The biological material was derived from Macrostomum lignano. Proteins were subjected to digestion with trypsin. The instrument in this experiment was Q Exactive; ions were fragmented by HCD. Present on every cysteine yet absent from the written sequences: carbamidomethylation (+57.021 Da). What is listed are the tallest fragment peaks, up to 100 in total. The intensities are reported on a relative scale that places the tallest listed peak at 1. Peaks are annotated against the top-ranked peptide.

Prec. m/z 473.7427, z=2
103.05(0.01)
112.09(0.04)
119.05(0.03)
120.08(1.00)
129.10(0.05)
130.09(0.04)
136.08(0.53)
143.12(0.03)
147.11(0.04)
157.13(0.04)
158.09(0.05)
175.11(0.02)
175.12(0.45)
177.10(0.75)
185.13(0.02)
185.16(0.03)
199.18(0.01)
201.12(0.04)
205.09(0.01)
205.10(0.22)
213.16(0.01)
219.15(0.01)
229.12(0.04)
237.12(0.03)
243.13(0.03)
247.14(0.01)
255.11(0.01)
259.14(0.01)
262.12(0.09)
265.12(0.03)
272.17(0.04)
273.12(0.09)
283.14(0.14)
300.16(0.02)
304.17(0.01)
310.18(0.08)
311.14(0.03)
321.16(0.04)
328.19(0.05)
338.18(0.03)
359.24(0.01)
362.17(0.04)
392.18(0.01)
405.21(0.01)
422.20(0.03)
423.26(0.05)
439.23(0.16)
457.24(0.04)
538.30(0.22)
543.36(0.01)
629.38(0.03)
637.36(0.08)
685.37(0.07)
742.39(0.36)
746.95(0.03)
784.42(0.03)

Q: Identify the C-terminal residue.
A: Arginine, i.e. R.

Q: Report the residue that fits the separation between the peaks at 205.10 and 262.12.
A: Observed 57.02, residue mass 57.02, matched to glycine (G).

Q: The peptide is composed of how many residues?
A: It has 8 residues.

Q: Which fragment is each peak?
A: y1 = 175.12, y2 = 338.18, y3 = 439.23, y4 = 538.30, y5 = 685.37, y6 = 742.39, b2 = 205.10, b3 = 262.12, y1-NH3 = 158.09, y2-NH3 = 321.16, y3-NH3 = 422.20, a2 = 177.10, int VT = 201.12, int FV-CO = 219.15, int TY-CO = 237.12, int FV = 247.14, int TY = 265.12, int GFV = 304.17, int GFVT = 405.21, immonium R-NH3 = 112.09, immonium F = 120.08, immonium Y = 136.08

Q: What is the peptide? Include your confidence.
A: GFGFVTYR (confident, 99%)